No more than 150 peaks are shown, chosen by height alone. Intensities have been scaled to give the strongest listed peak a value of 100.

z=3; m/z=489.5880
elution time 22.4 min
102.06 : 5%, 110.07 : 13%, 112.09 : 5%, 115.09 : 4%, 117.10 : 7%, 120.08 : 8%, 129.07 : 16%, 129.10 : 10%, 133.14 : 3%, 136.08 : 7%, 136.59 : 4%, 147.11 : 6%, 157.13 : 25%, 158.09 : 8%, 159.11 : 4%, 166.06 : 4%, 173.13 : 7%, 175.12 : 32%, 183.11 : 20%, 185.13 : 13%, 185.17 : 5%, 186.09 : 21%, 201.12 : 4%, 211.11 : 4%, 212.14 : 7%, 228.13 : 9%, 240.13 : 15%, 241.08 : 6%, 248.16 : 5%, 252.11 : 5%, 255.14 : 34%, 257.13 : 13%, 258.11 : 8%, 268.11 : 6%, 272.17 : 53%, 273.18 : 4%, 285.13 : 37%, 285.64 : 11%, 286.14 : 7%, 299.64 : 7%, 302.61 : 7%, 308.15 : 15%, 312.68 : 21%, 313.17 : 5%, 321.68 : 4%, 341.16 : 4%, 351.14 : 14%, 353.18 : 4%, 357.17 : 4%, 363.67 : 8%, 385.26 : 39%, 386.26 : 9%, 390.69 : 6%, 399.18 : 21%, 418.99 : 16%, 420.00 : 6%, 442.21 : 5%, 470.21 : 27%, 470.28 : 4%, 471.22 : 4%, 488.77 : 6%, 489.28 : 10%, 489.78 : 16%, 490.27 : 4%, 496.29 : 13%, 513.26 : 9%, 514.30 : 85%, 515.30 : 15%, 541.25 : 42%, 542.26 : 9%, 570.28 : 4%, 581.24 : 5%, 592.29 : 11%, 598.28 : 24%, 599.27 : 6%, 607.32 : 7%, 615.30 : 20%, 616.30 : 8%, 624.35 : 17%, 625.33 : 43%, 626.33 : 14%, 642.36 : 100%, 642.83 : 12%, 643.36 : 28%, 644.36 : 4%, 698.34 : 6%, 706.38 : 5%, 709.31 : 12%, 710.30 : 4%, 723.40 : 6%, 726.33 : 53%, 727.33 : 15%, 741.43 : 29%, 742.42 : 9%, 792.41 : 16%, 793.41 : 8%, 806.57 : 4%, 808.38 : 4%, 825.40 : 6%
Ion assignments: immonium E = 102.06; immonium H = 110.07; immonium R-NH3 = 112.09; immonium F = 120.08; AG internal = 129.07; y2++ = 136.59; y1-NH3 = 158.09; y1 = 175.12; NA internal = 186.09; QV internal = 228.13; y2-NH3 = 255.14; QE internal = 258.11; y2 = 272.17; y2 isotope = 273.18; b2 = 285.13; b2 isotope = 286.14; b6++ = 299.64; y5-H2O++ = 312.68; y5++ = 321.68; VQE internal = 357.17; b7++ = 363.67; y3 = 385.26; y3 isotope = 386.26; b3 = 399.18; b4 = 470.21; b4 isotope = 471.22; y4-H2O = 496.29; a5 = 513.26; y4 = 514.30; y4 isotope = 515.30; b5 = 541.25; b5 isotope = 542.26; a6 = 570.28; b6-NH3 = 581.24; b6 = 598.28; b6 isotope = 599.27; y5-H2O = 624.35; y5-NH3 = 625.33; y5-NH3 isotope = 626.33; y5 = 642.36; y5 isotope = 643.36; y5 2nd isotope = 644.36; a7 = 698.34; b7-NH3 = 709.31; b7 = 726.33; b7 isotope = 727.33; y6 = 741.43; y6 isotope = 742.42; b8 = 825.40
Plausible peptides:
- FHNAAGQVQELPR (0.99)
Modifications: none
Formula: C64H99N21O19
Mass error: -0.3 ppm
Bonds covered: 11 of 12
Protein match: LTD domain-containing protein (ASPBRDRAFT_61553, A0A1L9V2F2)
Taxon: Aspergillus brasiliensis
Measured neutral mass: 1465.742 Da
Order not fixed by the main ion series: F1-H2

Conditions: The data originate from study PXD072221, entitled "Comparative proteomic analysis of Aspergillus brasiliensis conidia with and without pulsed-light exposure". In terms of species, the sample is from Aspergillus brasiliensis CBS 101740. enzyme=trypsin. The measurements were made on Q Exactive HF.